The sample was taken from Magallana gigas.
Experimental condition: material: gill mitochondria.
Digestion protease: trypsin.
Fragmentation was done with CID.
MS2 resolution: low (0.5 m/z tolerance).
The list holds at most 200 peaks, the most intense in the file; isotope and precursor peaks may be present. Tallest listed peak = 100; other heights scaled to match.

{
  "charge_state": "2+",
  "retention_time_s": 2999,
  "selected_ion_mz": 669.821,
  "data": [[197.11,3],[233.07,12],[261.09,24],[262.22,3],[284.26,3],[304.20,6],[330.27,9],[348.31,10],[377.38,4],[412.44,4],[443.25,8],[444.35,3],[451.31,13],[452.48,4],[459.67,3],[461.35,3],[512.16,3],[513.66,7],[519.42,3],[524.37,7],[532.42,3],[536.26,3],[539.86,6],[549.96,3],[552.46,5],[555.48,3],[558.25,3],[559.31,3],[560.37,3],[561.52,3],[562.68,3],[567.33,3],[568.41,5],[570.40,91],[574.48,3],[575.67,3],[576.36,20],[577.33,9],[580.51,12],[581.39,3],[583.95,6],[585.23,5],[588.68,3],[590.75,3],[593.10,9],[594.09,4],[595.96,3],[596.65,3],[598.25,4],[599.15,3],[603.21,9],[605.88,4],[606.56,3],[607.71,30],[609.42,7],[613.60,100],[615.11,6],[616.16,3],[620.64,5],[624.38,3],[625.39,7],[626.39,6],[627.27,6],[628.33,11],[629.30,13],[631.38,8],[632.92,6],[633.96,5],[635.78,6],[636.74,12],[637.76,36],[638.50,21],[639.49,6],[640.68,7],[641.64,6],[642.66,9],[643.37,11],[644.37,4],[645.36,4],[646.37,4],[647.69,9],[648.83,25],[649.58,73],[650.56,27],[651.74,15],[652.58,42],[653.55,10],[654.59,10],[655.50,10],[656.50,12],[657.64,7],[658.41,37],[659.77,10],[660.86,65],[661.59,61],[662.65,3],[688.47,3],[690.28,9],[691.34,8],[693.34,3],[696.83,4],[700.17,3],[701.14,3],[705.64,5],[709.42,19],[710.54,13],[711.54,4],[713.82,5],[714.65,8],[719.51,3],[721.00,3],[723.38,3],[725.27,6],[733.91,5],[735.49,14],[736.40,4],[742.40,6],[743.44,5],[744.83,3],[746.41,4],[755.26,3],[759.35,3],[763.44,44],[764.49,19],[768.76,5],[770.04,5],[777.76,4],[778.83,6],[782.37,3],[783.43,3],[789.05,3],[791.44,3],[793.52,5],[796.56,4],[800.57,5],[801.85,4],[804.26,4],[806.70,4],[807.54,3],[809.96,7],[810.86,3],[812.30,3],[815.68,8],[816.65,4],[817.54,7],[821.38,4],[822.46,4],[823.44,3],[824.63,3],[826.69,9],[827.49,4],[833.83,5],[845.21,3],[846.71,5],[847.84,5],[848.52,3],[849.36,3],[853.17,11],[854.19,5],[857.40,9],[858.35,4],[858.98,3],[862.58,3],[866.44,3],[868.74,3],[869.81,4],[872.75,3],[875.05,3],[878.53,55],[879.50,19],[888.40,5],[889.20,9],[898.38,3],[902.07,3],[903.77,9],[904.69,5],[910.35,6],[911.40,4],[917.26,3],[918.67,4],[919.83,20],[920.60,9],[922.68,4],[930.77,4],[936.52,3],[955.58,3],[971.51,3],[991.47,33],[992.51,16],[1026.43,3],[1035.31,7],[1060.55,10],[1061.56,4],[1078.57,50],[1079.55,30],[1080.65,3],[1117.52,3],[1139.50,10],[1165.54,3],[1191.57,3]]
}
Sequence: M[Oxidation]LSLDNPTFER 99%
Molecular formula: C57H91N15O20S | Explained intensity: 31% | Cleavages seen: 7 of 10 | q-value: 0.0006
Annotated peaks: 233.07 (a2); 261.09 (b2); 304.20 (y2); 330.27 (b3-H2O); 348.31 (b3); 443.25 (b4-H2O); 444.35 (b4-H2O 13C); 451.31 (y3); 452.48 (y3 13C); 461.35 (b4); 576.36 (b5); 577.33 (b5 13C); 631.38 (y5-H2O); 649.58 (y5); 650.56 (y5 13C); 660.86 (precursor-H2O 2+); 690.28 (b6); 763.44 (y6); 764.49 (y6 13C); 878.53 (y7); 879.50 (y7 13C); 888.40 (b8); 991.47 (y8); 992.51 (y8 13C); 1060.55 (y9-H2O); 1078.57 (y9); 1079.55 (y9 13C)